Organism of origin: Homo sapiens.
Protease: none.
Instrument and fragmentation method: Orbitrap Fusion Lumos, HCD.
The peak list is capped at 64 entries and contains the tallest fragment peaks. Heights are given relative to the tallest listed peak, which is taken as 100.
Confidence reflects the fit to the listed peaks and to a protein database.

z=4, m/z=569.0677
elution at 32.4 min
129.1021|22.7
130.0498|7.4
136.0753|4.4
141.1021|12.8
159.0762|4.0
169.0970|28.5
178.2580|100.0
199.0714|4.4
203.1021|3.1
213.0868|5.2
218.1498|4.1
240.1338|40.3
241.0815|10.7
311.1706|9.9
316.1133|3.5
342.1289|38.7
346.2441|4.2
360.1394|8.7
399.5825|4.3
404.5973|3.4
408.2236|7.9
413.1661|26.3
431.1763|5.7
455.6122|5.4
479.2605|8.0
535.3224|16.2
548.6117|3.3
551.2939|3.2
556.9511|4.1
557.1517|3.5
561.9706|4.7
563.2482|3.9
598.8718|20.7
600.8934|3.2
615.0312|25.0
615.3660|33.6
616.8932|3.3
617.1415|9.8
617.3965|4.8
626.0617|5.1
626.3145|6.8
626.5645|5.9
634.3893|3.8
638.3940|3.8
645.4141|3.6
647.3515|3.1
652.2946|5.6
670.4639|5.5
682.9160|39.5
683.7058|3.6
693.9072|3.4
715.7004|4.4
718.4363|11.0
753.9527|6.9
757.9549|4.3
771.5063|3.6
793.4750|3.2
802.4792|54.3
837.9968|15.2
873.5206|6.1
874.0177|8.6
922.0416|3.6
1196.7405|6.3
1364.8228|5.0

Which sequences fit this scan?
(ac)-SETAPAAPAAPAPAEKTPVKKKA
Estimated confidence: near certain

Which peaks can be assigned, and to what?
| m/z | ion |
|---|---|
| 130.05 | b1 |
| 141.10 | int AP-CO |
| 169.10 | int AP |
| 218.15 | y2 |
| 240.13 | int APA |
| 241.08 | b2-H2O |
| 311.17 | int APAA |
| 342.13 | b3-H2O |
| 346.24 | y3 |
| 360.14 | b3 |
| 399.58 | y11^3 |
| 408.22 | int PAAPA |
| 413.17 | b4-H2O |
| 431.18 | b4 |
| 455.61 | y13^3 |
| 479.26 | int PAAPAA |
| 535.32 | y16^3 |
| 598.87 | y11^2 |
| 615.03 | y19^3 |
| 615.37 | y19^3 13C |
| 634.39 | y12^2 |
| 652.29 | b7-H2O |
| 670.46 | y6 |
| 682.92 | y13^2 |
| 718.44 | y14^2 |
| 753.95 | y15^2 |
| 771.51 | y7 |
| 793.48 | y16-H2O^2 |
| 802.48 | y16^2 |
| 838.00 | y17^2 |
| 873.52 | y18^2 |
| 874.02 | y18^2 13C |
| 922.04 | y19^2 |
| 1196.74 | y11 |
| 1364.82 | y13 |